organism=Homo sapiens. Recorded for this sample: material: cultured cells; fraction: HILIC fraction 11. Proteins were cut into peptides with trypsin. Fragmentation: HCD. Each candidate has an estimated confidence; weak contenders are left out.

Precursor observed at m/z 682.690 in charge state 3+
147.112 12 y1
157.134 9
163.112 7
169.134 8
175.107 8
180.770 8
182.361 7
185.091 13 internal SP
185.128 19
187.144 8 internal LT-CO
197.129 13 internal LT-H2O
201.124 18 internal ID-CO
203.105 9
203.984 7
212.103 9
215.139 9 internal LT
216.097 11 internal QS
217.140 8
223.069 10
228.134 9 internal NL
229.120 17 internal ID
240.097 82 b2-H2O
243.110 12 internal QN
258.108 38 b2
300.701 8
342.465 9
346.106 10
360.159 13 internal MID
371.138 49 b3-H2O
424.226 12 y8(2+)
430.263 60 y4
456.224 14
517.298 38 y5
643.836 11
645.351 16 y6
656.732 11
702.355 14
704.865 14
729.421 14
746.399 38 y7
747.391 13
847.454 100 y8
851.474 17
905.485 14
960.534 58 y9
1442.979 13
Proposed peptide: EQMIDLQNLLTTQSPSVK isolated at M+1 - weak; alternatively EQMIDLQ[+0.9840]NLLTTQSPSVK - very weak; alternatively EQMIDLQN[+0.9840]LLTTQSPSVK - very weak
Protein: U3 small nucleolar RNA-associated protein 14 homolog A (UTP14A, Q9BVJ6); Species: Homo sapiens